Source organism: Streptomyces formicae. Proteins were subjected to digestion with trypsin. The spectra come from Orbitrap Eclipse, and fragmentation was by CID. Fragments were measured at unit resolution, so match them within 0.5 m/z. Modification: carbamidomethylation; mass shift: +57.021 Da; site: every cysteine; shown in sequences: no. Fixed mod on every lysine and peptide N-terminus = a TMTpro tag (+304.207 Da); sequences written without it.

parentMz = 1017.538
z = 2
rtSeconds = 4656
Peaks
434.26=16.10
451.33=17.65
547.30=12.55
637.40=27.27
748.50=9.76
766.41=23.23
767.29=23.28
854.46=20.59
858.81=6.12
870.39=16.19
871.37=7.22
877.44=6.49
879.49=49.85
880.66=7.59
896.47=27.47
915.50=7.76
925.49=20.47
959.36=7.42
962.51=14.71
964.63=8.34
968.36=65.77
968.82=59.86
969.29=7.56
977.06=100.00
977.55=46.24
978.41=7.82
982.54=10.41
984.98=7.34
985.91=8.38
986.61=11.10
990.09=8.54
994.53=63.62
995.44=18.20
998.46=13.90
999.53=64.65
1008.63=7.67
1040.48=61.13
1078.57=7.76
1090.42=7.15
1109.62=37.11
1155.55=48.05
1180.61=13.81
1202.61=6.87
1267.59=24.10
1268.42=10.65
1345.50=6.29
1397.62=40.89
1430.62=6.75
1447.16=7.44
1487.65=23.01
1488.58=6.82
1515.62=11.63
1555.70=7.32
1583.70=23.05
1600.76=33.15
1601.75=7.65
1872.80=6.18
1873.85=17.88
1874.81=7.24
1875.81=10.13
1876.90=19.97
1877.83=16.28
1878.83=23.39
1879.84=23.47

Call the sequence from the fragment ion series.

With m/z 1017.538 and charge 2+, the precursor has a neutral mass of 2033.061 Da.

Series: y; read from: C-terminus; start: water plus a proton (19.018):
y1 451.33: +432.31 = K(+304.21)
y2 637.40: +186.07 = W
y3 766.41: +129.01 = E
y4 879.49: +113.08 = L/I
y5 994.53: +115.04 = D
y6 1109.62: +115.09 = D
y7 1180.61: +70.99 = A
y8 1267.59: +86.98 = S
y9 1430.62: +163.03 = Y
y10 1487.65: +57.03 = G
y11 1600.76: +113.11 = L/I
Going from the last y ion to the whole peptide (MH+): 433.31 = E with the terminal +304.21

b ions in order from the N-terminus, measured from a proton (1.007):
b1 434.26: +433.25 = E with the terminal +304.21
b2 547.30: +113.04 = L/I
b4 767.29: +219.99 = perhaps G + Y (order unknown)
b5 854.46: +87.17 = S
b6 925.49: +71.03 = A
b7 1040.48: +114.99 = D
b8 1155.55: +115.07 = D
b10 1397.62: +242.07 = perhaps E + L/I, or N + Q (order unknown)
b11 1583.70: +186.08 = W
Mass difference, last b ion to MH+ minus H2O: 432.36 = K(+304.21)

Sequence matched: ELGYSADDIEWK (theoretical mass 2033.060 Da). These steps cannot tell L from I.

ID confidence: near certain, 99%
Fragment assignments: 434.26 b(1), 451.33 y(1), 547.30 b(2), 637.40 y(2), 766.41 y(3), 767.29 b(4), 854.46 b(5), 879.49 y(4), 880.66 y(4) isotope, 925.49 b(6), 994.53 y(5), 995.44 y(5) isotope, 1008.63 precursor-H2O++, 1040.48 b(7), 1109.62 y(6), 1155.55 b(8), 1180.61 y(7), 1267.59 y(8), 1268.42 y(8) isotope, 1397.62 b(10), 1430.62 y(9), 1487.65 y(10), 1488.58 y(10) isotope, 1555.70 a(11), 1583.70 b(11), 1600.76 y(11), 1601.75 y(11) isotope